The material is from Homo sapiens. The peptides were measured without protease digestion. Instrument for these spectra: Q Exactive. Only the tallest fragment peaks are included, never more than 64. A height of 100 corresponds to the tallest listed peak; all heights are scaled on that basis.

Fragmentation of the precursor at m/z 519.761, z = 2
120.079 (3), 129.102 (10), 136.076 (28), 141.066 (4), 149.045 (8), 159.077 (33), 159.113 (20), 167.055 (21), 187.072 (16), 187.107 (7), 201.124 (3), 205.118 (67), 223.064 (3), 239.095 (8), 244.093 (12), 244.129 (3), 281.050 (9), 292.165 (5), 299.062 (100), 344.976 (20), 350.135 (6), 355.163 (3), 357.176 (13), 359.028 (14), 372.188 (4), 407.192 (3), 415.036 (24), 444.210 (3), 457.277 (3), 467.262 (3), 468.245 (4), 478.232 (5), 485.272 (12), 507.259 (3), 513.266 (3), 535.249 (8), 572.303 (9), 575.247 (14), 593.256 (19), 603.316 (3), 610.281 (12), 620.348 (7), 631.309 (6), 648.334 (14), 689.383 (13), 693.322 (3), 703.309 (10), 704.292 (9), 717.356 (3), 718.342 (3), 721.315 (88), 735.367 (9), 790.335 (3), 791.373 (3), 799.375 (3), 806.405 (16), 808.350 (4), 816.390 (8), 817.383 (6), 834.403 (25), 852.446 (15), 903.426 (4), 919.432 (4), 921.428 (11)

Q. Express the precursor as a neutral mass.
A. In daltons, 1037.507, from (m/z − 1.00728) × 2.

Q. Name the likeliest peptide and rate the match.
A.
1. DAYKDQISV: very strong, 99%

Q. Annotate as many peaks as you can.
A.
- 721.315: b6
- 205.118: y2
- 159.077: a2
- 136.076: imm(Y)
- 834.403: b7
- 593.256: b5
- 806.405: a7
- 187.072: b2
- 852.446: y7
- 575.247: b5-H2O
- 689.383: y6
- 357.176: int. DQI
- 244.093: int. DQ
- 485.272: int. KDQI
- 921.428: b8
- 703.309: b6-H2O
- 704.292: b6-NH3
- 535.249: int. YKDQ
- 816.390: b7-H2O
- 187.107: y2-H2O
- 350.135: b3
- 478.232: b4
- 292.165: int. YK
- 372.188: int. KDQ
- 903.426: b8-H2O
- 407.192: int. YKD
- 201.124: int. IS
- 244.129: int. KD
- 444.210: int. DQIS
- 693.322: a6

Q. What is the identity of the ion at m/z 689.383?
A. The peak at m/z 689.383 belongs to y6, i.e. the last 6 residues (KDQISV), charge 1+.